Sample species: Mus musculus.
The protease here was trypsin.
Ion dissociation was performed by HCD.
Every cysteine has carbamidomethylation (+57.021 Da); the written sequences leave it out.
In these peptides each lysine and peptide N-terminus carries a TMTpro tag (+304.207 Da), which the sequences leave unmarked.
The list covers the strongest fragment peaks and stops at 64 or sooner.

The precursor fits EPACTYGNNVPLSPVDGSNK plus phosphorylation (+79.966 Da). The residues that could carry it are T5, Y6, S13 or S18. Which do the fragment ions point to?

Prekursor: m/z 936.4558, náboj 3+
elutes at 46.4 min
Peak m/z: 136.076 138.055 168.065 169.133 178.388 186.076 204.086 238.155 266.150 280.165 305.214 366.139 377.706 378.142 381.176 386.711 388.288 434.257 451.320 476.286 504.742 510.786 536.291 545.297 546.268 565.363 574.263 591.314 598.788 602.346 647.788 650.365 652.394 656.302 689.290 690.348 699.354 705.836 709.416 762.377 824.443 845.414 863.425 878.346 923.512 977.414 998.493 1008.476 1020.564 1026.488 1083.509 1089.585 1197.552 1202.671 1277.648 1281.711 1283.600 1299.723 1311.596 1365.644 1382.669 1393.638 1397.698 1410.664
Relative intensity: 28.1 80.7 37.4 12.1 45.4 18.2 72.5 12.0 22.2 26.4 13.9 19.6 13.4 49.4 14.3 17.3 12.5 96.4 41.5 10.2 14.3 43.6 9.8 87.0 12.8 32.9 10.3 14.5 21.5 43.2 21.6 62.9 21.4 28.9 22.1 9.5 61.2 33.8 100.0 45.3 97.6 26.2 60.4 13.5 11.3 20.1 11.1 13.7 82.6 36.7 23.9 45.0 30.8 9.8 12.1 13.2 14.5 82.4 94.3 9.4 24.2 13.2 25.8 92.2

EPACTYGNNVPLS(+79.97)PVDGSNK, modified at S13. The signal assigned to y4+ at 709.416, y5+ at 824.443 and y7+ at 1020.564 is compatible with S13 and not with S18. The ion evidence from y10++ at 699.354, b9+ at 1311.596 and b10+ at 1410.664 matches a modified S13 and not a modification on Y6. Localization to S13 is in line with y10++ at 699.354, b9+ at 1311.596 and b10+ at 1410.664; localization to T5 is not.

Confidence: secure, 99%
Identified fragments:
451.32 → y1+
565.36 → y2+
652.39 → y3+
709.42 → y4+
824.44 → y5+
923.51 → y6+
1020.56 → y7+
510.79 → y7++
1397.70 → y10+
699.35 → y10++
434.26 → b1+
602.35 → b3+
762.38 → b4+
863.43 → b5+
1026.49 → b6+
1083.51 → b7+
1197.55 → b8+
1311.60 → b9+
1410.66 → b10+
1089.59 → y8-H3PO4+
545.30 → y8-H3PO4++
1202.67 → y9-H3PO4+
1299.72 → y10-H3PO4+
650.37 → y10-H3PO4++
690.35 → y10-H2O++
845.41 → b5-H2O+
1008.48 → b6-H2O+
1393.64 → b10-NH3+
998.49 → a6+
1283.60 → a9+
1382.67 → a10+
378.14 → int PLS(+79.97)
574.26 → int PLS(+79.97)PV
689.29 → int PLS(+79.97)PVD
136.08 → imm Y
305.21 → whole tag